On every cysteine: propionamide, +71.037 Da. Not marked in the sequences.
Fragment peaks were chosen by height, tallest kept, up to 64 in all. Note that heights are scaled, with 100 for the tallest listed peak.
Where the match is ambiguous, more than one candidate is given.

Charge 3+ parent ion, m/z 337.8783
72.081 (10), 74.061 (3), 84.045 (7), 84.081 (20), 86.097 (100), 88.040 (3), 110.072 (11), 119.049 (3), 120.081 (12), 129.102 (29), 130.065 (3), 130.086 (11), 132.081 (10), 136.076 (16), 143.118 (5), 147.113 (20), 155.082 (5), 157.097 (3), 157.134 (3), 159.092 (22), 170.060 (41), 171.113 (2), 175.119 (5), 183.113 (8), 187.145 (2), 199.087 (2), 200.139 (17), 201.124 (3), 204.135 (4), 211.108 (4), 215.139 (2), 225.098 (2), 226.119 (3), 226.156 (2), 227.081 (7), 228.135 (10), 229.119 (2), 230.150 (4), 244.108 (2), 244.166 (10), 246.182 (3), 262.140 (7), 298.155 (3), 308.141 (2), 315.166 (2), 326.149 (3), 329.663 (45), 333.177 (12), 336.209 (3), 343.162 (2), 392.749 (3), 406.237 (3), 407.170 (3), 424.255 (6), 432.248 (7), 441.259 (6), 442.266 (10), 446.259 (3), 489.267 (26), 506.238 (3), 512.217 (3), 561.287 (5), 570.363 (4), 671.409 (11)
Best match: LNITKPTPK, probability 99%
Calculated monoisotopic mass: 1010.6124 Da
Bond coverage: 6 of 8
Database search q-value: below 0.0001
From protein: Solute carrier family 12 member 1 (SLC12A1, A0AAA9RWL3)
Organism: Bos taurus
Neutral mass: 1010.613 Da
Order not shown by the fragments: L1-N2, P6-T7
Marked peaks: immonium L/I at 86.10, y1-H2O at 129.10, immonium K-NH3 at 84.08, y1 at 147.11, a2 at 200.14, y1-NH3 at 130.09, y6 at 671.41, y2 at 244.17, b2 at 228.14, b4 at 442.27, y8-NH3++ at 441.26, b4-H2O at 424.26, b5 at 570.36, b2-NH3 at 211.11, y7++ at 392.75, y1++ at 74.06, y6++ at 336.21, y2-H2O at 226.16

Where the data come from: Source species: Bos taurus. Recorded for this sample: strain: German Holstein; material: kidney cortex and medulla; medium: total mixed ration, 15% crude protein. Digested with trypsin. The spectra were recorded on Q Exactive HF.